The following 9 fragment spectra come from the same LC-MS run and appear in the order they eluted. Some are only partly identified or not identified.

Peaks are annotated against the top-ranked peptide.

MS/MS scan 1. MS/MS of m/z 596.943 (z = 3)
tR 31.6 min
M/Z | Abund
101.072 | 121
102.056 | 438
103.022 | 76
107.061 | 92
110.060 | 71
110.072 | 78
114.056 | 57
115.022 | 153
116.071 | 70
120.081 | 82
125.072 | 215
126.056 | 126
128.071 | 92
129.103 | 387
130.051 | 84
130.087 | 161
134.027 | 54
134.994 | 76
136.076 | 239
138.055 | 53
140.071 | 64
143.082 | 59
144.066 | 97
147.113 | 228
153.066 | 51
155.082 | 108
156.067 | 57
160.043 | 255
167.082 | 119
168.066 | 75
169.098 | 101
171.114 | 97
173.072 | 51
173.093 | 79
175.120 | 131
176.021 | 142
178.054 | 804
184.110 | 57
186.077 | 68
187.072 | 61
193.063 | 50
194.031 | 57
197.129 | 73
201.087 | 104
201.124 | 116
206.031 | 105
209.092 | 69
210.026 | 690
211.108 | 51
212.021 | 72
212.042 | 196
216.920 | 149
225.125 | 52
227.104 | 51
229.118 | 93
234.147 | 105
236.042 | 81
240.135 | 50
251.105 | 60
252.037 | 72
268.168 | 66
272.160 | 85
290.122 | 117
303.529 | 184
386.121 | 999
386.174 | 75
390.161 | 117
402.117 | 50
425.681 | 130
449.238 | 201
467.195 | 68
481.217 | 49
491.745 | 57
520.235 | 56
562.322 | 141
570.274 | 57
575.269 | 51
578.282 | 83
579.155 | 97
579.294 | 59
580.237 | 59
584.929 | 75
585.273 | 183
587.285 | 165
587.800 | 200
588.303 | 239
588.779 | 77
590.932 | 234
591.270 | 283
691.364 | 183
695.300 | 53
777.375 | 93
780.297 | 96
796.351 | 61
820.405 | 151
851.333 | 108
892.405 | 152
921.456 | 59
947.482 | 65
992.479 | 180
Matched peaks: y1 +K 147.113; y2 +S 234.147; y4 +SQ 449.238; y4++ 225.125; y5 +L 562.322; y6 +E 691.364; y7 +E 820.405; y8 +T 921.456; y9 +A 992.479; y1-H2O 129.103; y1-NH3 130.087; y3-NH3++ 173.093; b5-H2O++ 290.122; b7-NH3 780.297; b7-H2O++ 390.161; b8-NH3 851.333; b8-H2O++ 425.681; a1 101.072; precursor-H2O+++ 590.932; precursor-NH3+++ 591.270; imm(E) 102.056; imm(H) 110.072
Leading candidate: QMEAHAEATEELSQSK (prob. 98%)
PTMs: none
Theoretical neutral mass: 1787.7996 Da
Matched intensity: 28%
Bonds covered: 8 of 15
From protein: PspA/IM30 family protein (KB449_35265, A0ABT6TVK7)
Location: 177-192
Measured neutral mass: 1787.807 Da
Stretches of unproven order: Q1-E7, S13-Q14

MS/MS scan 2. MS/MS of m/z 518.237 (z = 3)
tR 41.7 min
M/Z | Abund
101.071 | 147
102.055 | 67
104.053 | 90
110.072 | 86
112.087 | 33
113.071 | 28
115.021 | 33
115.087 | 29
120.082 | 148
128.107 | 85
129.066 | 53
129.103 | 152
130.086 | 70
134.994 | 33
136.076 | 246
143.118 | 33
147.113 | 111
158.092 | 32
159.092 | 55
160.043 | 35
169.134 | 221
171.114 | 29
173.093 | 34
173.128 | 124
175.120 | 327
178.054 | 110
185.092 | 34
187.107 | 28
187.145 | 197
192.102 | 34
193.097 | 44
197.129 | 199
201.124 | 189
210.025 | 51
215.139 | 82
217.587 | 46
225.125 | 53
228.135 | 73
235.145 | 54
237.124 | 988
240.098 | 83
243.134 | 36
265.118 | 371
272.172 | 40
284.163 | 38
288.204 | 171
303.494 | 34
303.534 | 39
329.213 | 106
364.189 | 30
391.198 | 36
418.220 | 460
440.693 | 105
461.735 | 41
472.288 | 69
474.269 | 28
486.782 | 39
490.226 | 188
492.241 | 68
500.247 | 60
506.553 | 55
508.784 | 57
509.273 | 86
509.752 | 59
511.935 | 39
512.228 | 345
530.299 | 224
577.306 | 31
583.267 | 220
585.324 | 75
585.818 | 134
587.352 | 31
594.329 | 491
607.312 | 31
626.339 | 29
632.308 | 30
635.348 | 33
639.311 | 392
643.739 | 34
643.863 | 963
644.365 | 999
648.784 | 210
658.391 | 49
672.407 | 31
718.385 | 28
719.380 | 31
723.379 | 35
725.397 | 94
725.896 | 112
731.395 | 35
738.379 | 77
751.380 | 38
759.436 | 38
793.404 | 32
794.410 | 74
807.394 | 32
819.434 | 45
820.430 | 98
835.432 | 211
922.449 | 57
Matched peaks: y1 +R 175.120; y6++ 440.693; y7++ +V 490.226; y8++ +W 583.267; y9++ +M 648.784; y1-NH3 158.092; b2-NH3 240.098; a1 101.071; precursor-H2O+++ 512.228; imm(E) 102.055; imm(M) 104.053; imm(R-NH3) 112.087; imm(W) 159.092
Leading candidate: QQMWVMEEC(+57.02)RR (prob. 70%)
Measured neutral mass: 1551.689 Da

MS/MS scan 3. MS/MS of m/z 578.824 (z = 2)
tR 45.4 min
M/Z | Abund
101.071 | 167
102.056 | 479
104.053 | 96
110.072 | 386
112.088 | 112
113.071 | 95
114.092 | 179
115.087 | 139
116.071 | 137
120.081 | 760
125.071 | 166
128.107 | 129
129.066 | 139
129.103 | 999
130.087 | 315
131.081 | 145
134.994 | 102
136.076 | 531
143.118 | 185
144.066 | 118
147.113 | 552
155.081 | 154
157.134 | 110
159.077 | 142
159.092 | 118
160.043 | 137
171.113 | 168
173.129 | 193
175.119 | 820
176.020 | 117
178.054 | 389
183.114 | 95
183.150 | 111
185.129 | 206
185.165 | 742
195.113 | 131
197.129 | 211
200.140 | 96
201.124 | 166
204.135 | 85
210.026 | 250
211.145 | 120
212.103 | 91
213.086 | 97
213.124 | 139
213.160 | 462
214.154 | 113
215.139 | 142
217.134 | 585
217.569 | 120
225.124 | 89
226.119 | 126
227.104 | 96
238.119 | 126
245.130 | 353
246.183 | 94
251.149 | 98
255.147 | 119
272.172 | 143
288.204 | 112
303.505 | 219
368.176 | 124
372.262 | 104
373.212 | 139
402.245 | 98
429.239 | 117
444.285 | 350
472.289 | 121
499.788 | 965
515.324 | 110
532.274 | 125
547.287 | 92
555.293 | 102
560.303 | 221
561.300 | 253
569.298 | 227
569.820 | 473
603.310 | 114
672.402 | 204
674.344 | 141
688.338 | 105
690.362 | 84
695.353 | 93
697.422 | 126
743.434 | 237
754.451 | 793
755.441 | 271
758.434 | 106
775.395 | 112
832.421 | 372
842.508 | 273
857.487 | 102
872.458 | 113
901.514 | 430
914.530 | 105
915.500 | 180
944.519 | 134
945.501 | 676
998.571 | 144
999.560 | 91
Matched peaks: y1 +K 147.113; y2 +V 246.183; y4 +PT 444.285; y7 +GPV 697.422; y8 +G 754.451; y9 +F 901.514; y10 +P 998.571; y10++ 499.788; b2 +GT 159.077; y1-H2O 129.103; y1-NH3 130.087; b3-H2O 238.119; b8-H2O 695.353; a2 131.081; precursor-H2O++ 569.820; internal GGP 212.103; internal PFGGPV 555.293; imm(F) 120.081
Leading candidate: GTPFGGPVPTVK (prob. 95%)
PTMs: none
Theoretical neutral mass: 1155.6288 Da
Matched intensity: 30%
Bonds covered: 7 of 11
From protein: Altronate dehydratase family protein (KB449_33765, A0ABT6TUE8)
Location: 476-487
Measured neutral mass: 1155.633 Da
Stretches of unproven order: G1-T2, G6-V8, P9-T10

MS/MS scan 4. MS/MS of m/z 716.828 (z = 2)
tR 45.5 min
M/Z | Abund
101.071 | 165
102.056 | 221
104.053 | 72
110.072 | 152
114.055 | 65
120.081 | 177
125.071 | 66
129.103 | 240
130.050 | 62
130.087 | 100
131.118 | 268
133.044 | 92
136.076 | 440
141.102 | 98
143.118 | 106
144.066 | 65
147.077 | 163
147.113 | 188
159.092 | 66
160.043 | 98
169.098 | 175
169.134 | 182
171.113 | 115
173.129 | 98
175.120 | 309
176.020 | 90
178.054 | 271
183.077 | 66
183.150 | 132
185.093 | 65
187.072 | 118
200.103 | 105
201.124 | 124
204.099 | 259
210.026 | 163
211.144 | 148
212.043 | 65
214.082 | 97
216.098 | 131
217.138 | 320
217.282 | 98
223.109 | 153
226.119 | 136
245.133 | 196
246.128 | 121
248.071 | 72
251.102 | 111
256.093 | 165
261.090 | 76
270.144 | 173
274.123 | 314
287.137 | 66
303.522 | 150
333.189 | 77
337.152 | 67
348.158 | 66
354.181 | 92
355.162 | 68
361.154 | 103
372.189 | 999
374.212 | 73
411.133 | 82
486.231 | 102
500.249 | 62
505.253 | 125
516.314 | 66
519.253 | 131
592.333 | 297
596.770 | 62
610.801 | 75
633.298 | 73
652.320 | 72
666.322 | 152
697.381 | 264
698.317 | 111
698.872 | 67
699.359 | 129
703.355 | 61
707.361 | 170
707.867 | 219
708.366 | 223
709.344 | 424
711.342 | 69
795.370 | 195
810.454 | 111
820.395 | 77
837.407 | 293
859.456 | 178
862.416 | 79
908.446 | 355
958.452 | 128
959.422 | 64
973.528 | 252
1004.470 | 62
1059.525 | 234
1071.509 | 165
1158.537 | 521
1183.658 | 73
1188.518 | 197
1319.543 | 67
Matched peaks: y1 +R 175.120; y3 +TG 333.189; y5 +GE 519.253; y6 +F 666.322; y7 +E 795.370; y10 +ETY 1188.518; b2 +LM 245.133; a2 217.138; imm(E) 102.056; imm(M) 104.053; imm(F) 120.081; imm(Y) 136.076
Leading candidate: LMETYEFGETGR (prob. 90%)
PTMs: none
Theoretical neutral mass: 1431.6340 Da
Matched intensity: 16%
Bonds covered: 6 of 11
From protein: Valine--tRNA ligase (valS, A0ABT6TDE8)
Location: 627-638
Measured neutral mass: 1431.641 Da
Stretches of unproven order: L1-M2, E3-Y5, G8-E9, T10-G11
Looks chimeric with: IC(+57.02)SYAQGFAQMR (2+, m/z 716.33): b2 274.123; b3 361.154; y4 505.253; y6 709.344; y7 837.407; y8 908.446; y9 1071.509; y10 1158.537

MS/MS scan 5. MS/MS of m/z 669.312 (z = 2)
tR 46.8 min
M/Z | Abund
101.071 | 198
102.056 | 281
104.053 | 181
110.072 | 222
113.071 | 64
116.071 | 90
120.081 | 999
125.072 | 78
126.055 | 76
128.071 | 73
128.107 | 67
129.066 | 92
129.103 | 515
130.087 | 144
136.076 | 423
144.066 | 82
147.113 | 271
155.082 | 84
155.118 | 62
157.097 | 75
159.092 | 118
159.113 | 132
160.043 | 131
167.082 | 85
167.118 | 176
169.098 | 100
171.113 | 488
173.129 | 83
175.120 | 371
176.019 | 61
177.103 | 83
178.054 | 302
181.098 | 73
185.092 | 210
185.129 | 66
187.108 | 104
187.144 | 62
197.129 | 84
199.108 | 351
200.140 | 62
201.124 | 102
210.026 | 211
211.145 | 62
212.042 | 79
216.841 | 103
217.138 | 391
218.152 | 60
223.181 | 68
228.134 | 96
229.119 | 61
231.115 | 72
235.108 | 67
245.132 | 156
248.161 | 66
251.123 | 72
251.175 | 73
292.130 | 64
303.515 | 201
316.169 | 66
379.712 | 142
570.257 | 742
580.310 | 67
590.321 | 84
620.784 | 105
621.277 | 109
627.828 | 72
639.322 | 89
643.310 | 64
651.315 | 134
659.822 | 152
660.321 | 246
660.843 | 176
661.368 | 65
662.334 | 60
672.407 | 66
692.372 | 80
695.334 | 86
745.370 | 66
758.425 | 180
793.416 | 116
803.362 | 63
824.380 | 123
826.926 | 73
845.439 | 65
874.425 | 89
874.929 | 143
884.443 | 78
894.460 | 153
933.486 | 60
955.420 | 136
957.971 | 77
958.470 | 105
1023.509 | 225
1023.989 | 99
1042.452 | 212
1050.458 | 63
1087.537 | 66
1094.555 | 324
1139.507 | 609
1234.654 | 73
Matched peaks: y1 +R 175.120; y4 +YLE 580.310; y5 +D 695.334; y6 +E 824.380; y7 +M 955.420; y8 +S 1042.452; y9 +P 1139.507; y9++ 570.257; y10++ +T 620.784; b2 +PT 199.108; b2-H2O 181.098; a2 171.113; imm(E) 102.056; imm(M) 104.053; imm(Y) 136.076
Leading candidate: PTPSMEDYLER (prob. 99%)
PTMs: none
Theoretical neutral mass: 1336.5969 Da
Matched intensity: 28%
Bonds covered: 8 of 10
From protein: HTH-type transcriptional regulator MntR (mntR, A0ABT6TGA8)
Location: 2-12
Measured neutral mass: 1336.609 Da
Stretches of unproven order: Y8-E10

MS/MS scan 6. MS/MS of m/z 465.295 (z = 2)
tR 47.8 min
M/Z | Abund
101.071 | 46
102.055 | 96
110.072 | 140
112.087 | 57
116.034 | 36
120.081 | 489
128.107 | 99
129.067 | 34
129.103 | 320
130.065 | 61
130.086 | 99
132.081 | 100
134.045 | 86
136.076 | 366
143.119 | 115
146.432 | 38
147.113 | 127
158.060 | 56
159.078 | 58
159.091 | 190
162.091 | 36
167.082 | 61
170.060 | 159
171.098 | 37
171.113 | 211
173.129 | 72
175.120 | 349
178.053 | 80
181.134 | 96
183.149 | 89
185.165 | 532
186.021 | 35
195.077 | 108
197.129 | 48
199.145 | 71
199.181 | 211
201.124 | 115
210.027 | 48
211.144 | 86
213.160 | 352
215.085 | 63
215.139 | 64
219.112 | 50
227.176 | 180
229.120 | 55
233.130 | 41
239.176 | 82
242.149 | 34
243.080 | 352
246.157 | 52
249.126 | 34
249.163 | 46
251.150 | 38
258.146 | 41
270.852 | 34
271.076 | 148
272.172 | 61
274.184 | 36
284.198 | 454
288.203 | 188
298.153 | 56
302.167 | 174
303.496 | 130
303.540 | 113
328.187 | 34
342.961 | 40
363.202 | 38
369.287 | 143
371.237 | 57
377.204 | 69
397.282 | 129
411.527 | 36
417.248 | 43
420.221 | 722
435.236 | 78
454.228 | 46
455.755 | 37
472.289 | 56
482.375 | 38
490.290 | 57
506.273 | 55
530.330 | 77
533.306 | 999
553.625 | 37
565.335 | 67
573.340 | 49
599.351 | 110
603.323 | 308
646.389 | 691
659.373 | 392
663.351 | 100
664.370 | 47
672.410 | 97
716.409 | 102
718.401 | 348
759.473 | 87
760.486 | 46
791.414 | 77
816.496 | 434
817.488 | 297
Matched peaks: y1 +R 175.120; y3 +ST 363.202; y4 +G 420.221; y5 +L 533.306; y6 +I 646.389; y7 +I 759.473; y8 +G 816.496; b2 +IG 171.113; b3 +I 284.198; b4 +I 397.282; y7-H2O++ 371.237; a2 143.119; a4 369.287; internal LGS 258.146; imm(R-NH3) 112.087
Leading candidate: IGIILGSTR (prob. 98%)
PTMs: none
Theoretical neutral mass: 928.5706 Da
Matched intensity: 32%
Bonds covered: 7 of 8
Measured neutral mass: 928.575 Da
Stretches of unproven order: S7-T8

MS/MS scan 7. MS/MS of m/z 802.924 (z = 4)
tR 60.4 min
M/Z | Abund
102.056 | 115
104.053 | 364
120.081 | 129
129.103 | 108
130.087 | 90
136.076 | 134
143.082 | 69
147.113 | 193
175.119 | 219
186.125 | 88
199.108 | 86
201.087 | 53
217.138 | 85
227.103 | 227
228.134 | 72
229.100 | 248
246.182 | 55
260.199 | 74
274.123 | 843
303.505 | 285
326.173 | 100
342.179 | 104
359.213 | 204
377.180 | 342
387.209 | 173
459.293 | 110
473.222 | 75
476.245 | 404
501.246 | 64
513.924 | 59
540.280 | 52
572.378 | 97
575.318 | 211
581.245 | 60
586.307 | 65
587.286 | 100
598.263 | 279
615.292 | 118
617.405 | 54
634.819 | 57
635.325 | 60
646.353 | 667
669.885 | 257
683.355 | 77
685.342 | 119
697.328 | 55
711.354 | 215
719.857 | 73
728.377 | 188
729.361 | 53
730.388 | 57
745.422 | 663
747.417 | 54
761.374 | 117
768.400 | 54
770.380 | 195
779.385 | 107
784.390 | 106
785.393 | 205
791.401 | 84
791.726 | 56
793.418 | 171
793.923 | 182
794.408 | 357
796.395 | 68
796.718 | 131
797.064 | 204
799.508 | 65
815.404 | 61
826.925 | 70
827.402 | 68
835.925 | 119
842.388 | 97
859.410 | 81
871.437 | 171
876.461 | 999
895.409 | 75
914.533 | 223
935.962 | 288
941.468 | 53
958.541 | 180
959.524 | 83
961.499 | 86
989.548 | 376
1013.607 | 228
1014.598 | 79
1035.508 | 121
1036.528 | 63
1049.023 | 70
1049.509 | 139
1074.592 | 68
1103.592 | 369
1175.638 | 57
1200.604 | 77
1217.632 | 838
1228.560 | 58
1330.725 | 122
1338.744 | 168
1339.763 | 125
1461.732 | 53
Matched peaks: y1 +R 175.119; y3 +SD 377.180; y4 +V 476.245; y5 +V 575.318; y6 +A 646.353; y7 +V 745.422; y8 +M 876.461; y9 +L 989.548; y10 +N 1103.592; y11 +N 1217.632; y12 +I 1330.725; y11-NH3 1200.604; y15-H2O++ 793.418; b9-NH3 961.499; b14-H2O++ 794.408; internal AAM 274.123; internal VQN 342.179; internal AAMI 387.209; internal MINN 473.222; imm(E) 102.056; imm(M) 104.053; y15-H2O++ isotope 793.923
Leading candidate: (-17.03)-QLVQNGIELDAERRAAMINNLMVAVVSDR (prob. 90%)
PTMs: cyclisation to pyroglutamate on the N-terminus
Theoretical neutral mass: 3207.6493 Da
Matched intensity: 47%
Bonds covered: 11 of 28
From protein: SPFH domain-containing protein (KB449_07870, A0ABT6TFZ3)
Location: 249-277
Measured neutral mass: 3207.667 Da
Stretches of unproven order: Q1-M17, S27-D28

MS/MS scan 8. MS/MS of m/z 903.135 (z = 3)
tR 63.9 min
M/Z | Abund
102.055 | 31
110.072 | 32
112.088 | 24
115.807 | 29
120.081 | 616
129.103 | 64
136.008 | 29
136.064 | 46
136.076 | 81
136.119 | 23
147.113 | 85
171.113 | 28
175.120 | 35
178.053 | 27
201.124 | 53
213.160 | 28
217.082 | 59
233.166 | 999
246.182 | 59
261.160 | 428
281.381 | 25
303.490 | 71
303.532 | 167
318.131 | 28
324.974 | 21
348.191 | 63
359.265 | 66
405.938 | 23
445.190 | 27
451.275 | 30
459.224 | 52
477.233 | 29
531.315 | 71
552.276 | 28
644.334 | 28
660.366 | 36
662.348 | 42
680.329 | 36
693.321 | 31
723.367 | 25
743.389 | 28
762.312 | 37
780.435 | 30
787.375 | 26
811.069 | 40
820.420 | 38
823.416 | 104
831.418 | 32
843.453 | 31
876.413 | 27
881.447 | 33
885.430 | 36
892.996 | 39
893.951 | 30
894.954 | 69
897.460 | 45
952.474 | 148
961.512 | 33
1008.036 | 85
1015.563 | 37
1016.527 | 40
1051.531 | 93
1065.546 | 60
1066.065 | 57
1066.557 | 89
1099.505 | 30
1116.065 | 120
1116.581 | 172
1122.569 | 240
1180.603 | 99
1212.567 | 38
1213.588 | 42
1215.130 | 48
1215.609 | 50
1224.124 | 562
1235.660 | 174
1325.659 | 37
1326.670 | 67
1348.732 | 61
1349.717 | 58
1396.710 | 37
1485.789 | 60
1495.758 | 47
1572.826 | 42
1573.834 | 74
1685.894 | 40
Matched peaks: y1 +K 147.113; y2 +V 246.182; y3 +I 359.265; y5 +GD 531.315; y6 +E 660.366; y7 +Y 823.416; y8 +E 952.474; y9 +V 1051.531; y10 +A 1122.569; y11 +I 1235.660; y12 +L 1348.732; y13 +H 1485.789; y13++ 743.389; y14 +S 1572.826; y15 +I 1685.894; y15++ 843.453; y16++ +V 892.996; y18++ +TE 1008.036; y19++ +D 1065.546; y20++ +T 1116.065; y21++ +E 1180.603; y22++ +S 1224.124; b2 +FL 261.160; b3 +S 348.191; b4 +E 477.233; b6 +TD 693.321; b12++ 680.329; y1-H2O 129.103; y22-H2O++ 1215.130; y22-NH3++ 1215.609; b4-H2O 459.224; a2 233.166; precursor-NH3+++ 897.460; internal AV 171.113; internal LS 201.124; internal VI 213.160; internal SE 217.082; internal SET 318.131; internal DTEV 445.190; imm(E) 102.055; imm(H) 110.072; imm(F) 120.081; imm(Y) 136.076; y14 isotope 1573.834
Leading candidate: FLSETDTEVISHLIAVEYEGDIVK (prob. 99%)
PTMs: none
Theoretical neutral mass: 2706.3640 Da
Matched intensity: 74%
Bonds covered: 20 of 23
From protein: Glutamine--fructose-6-phosphate aminotransferase [isomerizing] (glmS, A0ABT6T9G9)
Location: 120-143
Measured neutral mass: 2706.383 Da
Stretches of unproven order: F1-L2, T7-E8, G20-D21

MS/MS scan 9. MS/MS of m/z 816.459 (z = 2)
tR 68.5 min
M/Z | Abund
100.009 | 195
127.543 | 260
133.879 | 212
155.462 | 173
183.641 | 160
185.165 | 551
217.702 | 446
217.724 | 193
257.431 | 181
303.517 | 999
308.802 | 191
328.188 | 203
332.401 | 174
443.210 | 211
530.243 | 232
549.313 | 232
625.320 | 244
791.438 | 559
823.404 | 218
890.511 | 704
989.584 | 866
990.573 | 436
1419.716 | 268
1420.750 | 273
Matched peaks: y4 549.313; y6 +IE 791.438; y7 +V 890.511; y8 +V 989.584; b3 +LVD 328.188; b4 +D 443.210; b5 +S 530.243; b6-H2O 625.320; a2 185.165
Leading candidate: LVDDSIVVIENIFR (prob. 95%)
PTMs: none
Theoretical neutral mass: 1630.8930 Da
Matched intensity: 46%
Bonds covered: 7 of 13
Measured neutral mass: 1630.903 Da
Stretches of unproven order: L1-D3, I9-E10, N11-R14

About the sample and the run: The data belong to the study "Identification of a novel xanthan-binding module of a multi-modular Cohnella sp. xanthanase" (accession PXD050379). Organism(s): Cohnella sp. Recorded for this sample: strain: 56 VKM B-36720; genome: JAZDQE000000000; material: culture supernatant (secretome); extract: in-gel tryptic digest. Digest: trypsin. Tandem mass spectra were obtained on Q Exactive HF by means of HCD fragmentation.